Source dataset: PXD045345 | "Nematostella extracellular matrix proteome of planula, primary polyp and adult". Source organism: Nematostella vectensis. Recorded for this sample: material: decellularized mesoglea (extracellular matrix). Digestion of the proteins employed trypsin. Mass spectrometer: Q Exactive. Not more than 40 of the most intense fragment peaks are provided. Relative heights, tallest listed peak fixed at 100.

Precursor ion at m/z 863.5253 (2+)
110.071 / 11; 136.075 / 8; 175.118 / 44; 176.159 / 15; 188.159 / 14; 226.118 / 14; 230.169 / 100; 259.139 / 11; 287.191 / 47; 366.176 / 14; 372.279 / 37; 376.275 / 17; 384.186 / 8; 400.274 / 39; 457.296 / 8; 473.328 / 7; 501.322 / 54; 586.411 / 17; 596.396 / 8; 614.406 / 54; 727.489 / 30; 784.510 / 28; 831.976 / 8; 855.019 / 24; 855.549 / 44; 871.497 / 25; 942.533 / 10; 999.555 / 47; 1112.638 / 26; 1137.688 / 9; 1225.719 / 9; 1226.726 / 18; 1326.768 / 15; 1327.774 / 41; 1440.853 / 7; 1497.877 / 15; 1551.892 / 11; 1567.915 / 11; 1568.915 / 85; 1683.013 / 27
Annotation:
| m/z | ion |
|---|---|
| 175.118 | y1 |
| 871.497 | y8 |
| 942.533 | y9 |
| 999.555 | y10 |
| 1112.638 | y11 |
| 1225.719 | y12 |
| 1326.768 | y13 |
| 287.191 | b1 |
| 400.274 | b2 |
| 501.322 | b3 |
| 614.406 | b4 |
| 727.489 | b5 |
| 784.510 | b6 |
| 855.549 | b7 |
| 1137.688 | b10 |
| 259.139 | y2-NH3 |
| 596.396 | b4-H2O |
| 372.279 | a2 |
| 473.328 | a3 |
| 586.411 | a4 |
| 226.118 | int. PQ |
| 384.186 | int. PQGT |
| 230.169 | cleaved tag |
Hits:
1. (+229.16)-GITLIGAPQGTVLTR [near certain]
Mods: a TMT 6/10/11-plex tag on the N-terminus
Mass error: +0.5 ppm
Intensity explained: 67%
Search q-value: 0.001
Protein: Fibrillar collagen NC1 domain-containing protein (NEMVEDRAFT_v1g240903, A7RV65)
Residues: 100-114
Neutral mass: 1725.036 Da
Termini: one end was not made by the enzyme
Order not shown by the fragments: P8-G10, T11-T14